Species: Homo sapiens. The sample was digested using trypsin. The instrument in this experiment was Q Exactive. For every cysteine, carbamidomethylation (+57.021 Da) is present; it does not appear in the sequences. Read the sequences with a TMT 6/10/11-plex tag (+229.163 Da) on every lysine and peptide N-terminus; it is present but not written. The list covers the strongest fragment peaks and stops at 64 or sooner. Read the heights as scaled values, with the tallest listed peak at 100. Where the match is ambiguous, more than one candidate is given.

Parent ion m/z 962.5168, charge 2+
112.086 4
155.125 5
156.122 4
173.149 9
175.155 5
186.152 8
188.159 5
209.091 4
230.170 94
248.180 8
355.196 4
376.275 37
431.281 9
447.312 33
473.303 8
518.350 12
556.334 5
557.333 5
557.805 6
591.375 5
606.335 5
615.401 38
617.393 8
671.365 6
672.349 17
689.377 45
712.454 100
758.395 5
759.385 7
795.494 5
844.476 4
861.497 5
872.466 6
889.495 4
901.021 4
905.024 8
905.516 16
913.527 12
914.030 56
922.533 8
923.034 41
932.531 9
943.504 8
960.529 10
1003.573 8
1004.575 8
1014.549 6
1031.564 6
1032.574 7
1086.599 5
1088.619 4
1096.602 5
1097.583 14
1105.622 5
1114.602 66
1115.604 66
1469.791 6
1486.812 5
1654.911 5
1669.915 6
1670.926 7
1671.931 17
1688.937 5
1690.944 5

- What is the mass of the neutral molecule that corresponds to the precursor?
  From (m/z − 1.00728) × 2 we get 1923.019 Da.

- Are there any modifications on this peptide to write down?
  Yes, the peptide is modified: phosphorylation on T9.

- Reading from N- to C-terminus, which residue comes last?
  Lysine, i.e. K.

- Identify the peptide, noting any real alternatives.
  SRTDSLAAT(ph)PPAAK
Confidence in the match: 0.99

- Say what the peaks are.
  112.086 → R-17 immonium
230.170 → intact tag
376.275 → y1
447.312 → y2
473.303 → b2
518.350 → y3
556.334 → b3-18
557.805 → b9-98^2
606.335 → b10-98^2
615.401 → y4
671.365 → b4-18
672.349 → b4-17
689.377 → b4
712.454 → y5
758.395 → b5-18
759.385 → b5-17
795.494 → y6-98
861.497 → a6
872.466 → b6-17
889.495 → b6
913.527 → prec-98^2
932.531 → a7
943.504 → b7-17
960.529 → b7
1003.573 → a8
1004.575 → a8 13C
1014.549 → b8-17
1031.564 → b8
1032.574 → b8 13C
1114.602 → b9-98
1115.604 → b9-98 13C

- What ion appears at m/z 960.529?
  m/z 960.529 is due to b7, that is, the first 7 residues (SRTDSLA), charge 1+.

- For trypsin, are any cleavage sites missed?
  1, on the C-terminal side of R2.

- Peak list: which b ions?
  b2, b4, b6, b7 and b8.